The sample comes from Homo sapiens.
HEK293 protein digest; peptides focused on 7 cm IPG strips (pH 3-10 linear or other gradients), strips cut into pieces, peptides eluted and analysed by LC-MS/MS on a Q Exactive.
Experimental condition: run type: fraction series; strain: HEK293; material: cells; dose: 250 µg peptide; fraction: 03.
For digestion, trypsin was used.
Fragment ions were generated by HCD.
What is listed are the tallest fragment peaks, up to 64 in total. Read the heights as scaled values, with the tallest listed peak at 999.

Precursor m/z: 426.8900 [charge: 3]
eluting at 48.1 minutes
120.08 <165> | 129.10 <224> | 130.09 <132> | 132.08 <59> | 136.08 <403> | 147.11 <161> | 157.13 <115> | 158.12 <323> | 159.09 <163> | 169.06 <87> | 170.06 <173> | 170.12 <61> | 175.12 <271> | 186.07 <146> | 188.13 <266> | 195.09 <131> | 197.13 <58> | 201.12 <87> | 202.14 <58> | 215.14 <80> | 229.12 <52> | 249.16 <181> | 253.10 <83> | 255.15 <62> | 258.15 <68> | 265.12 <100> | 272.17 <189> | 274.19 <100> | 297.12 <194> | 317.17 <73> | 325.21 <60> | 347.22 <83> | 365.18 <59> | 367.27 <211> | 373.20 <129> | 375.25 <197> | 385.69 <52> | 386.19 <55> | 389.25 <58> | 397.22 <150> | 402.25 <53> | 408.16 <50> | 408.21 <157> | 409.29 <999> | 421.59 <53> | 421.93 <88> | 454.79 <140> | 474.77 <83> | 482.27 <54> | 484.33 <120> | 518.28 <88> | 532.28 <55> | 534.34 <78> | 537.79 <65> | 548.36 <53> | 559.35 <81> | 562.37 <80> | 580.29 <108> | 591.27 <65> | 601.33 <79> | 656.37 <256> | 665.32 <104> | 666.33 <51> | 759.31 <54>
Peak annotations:
169.06 b2-H2O
175.12 y1
255.15 y2-NH3
272.17 y2
297.12 b3-H2O
397.22 y7(2+)
482.27 y9(2+)
484.33 y4
537.79 y10-NH3(2+)
656.37 y6
Proposed sequence: EGQLGHGDVLPR selected as M+1
How sure: fairly high, 90%
Elemental formula: C54H88N18O18
Backbone bonds with an ion: 6 of 11
Protein: Alsin (ALS2, Q96Q42)
Taxon: Homo sapiens